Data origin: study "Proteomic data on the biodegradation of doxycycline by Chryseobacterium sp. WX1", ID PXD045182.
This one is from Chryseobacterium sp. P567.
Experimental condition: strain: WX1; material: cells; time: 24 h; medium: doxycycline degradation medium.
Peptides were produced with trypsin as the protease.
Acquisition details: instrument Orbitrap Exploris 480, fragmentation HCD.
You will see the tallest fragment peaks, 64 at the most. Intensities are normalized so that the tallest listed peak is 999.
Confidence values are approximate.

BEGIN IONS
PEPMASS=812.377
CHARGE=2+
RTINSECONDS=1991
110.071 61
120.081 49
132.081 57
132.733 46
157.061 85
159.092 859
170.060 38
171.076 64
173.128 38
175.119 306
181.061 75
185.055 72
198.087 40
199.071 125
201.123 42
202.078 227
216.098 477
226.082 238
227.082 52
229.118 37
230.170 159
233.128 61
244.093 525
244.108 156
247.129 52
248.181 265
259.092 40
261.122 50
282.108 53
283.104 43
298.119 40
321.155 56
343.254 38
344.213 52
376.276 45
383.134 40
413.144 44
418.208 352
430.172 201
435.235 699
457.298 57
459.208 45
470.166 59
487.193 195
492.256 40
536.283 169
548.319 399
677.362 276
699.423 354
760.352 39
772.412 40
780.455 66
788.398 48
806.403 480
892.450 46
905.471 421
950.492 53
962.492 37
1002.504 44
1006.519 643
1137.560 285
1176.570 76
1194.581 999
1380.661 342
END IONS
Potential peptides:
  NEWGMTVEEIPYR - 99%
Modifications: none; Formula: C72H106N18O23S; Stretches of unproven order: N1-E2, P11-Y12
Ions assigned:
- 1194.581: y10
- 159.092: immonium W
- 435.235: y3
- 1006.519: y8
- 244.093: b2
- 806.403: y6
- 216.098: a2
- 905.471: y7
- 548.319: y4
- 418.208: y3-NH3
- 1380.661: y11
- 175.119: y1
- 1137.560: y9
- 677.362: y5
- 226.082: b2-H2O
- 430.172: b3
- 487.193: b4
- 244.108: int. WG
- 1176.570: y10-H2O
- 233.128: int. PY-CO
- 470.166: b4-NH3
- 321.155: y2-NH3
- 261.122: int. PY
- 788.398: y6-H2O
- 459.208: int. TVEE
- 413.144: b3-NH3
- 201.123: int. TV
- 259.092: int. EE
- 173.128: int. TV-CO
- 229.118: int. VE